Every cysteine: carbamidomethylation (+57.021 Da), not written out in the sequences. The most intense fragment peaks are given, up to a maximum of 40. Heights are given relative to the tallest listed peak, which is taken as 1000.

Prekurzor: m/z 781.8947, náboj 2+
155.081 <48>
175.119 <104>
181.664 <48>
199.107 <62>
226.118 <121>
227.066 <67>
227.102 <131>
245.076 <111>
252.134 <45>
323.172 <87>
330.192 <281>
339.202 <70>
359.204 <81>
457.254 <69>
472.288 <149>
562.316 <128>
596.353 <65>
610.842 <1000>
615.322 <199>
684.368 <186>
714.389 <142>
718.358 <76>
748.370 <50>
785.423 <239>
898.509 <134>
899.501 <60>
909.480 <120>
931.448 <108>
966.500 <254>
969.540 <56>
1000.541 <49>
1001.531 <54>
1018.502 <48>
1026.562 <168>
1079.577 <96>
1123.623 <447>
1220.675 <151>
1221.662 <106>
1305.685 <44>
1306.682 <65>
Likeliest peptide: GAEPELGPQPDLPSR [99%]
PTMs: none
Elemental formula: C67H107N19O24
Monoisotopic mass: 1561.7736 Da
Mass error: +0.8 ppm
Share of listed intensity explained: 20%
Source protein: Putative trans-acting enoyl reductase Rv2449c (Rv2449c, O53176)
Measured neutral mass: 1561.775 Da
Order taken from the database: G1-E3, P4-E5, P8-Q9, P10-D11, P13-S14
Interpreted peaks:
155.081 <48> [n/a]
175.119 <104> [y1]
181.664 <48> [n/a]
199.107 <62> [n/a]
226.118 <121> [n/a]
227.066 <67> [n/a]
227.102 <131> [n/a]
245.076 <111> [n/a]
252.134 <45> [n/a]
323.172 <87> [n/a]
330.192 <281> [n/a]
339.202 <70> [n/a]
359.204 <81> [y3]
457.254 <69> [n/a]
472.288 <149> [y4]
562.316 <128> [n/a]
596.353 <65> [n/a]
610.842 <1000> [n/a]
615.322 <199> [n/a]
684.368 <186> [y6]
714.389 <142> [n/a]
718.358 <76> [n/a]
748.370 <50> [n/a]
785.423 <239> [n/a]
898.509 <134> [n/a]
899.501 <60> [n/a]
909.480 <120> [y8]
931.448 <108> [n/a]
966.500 <254> [y9]
969.540 <56> [n/a]
1000.541 <49> [n/a]
1001.531 <54> [n/a]
1018.502 <48> [n/a]
1026.562 <168> [n/a]
1079.577 <96> [y10]
1123.623 <447> [n/a]
1220.675 <151> [n/a]
1221.662 <106> [n/a]
1305.685 <44> [y12]
1306.682 <65> [y12 13C]
Likely interfering peptide: EDVPPGALAVSAGPQR (2+, m/z 782.41): 245.076 -> b2, 457.254 -> y4, 615.322 -> y6, 714.389 -> y7, 785.423 -> y8, 898.509 -> y9, 1123.623 -> y12, 1220.675 -> y13

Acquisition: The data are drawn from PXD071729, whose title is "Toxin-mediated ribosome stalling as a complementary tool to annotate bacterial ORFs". Species sampled: Mycobacterium tuberculosis H37Rv. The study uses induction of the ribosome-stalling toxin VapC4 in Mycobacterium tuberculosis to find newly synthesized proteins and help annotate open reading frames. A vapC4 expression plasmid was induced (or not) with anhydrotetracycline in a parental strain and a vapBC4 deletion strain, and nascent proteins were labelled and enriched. The sample was digested using trypsin. Analysis was carried out on Orbitrap Eclipse.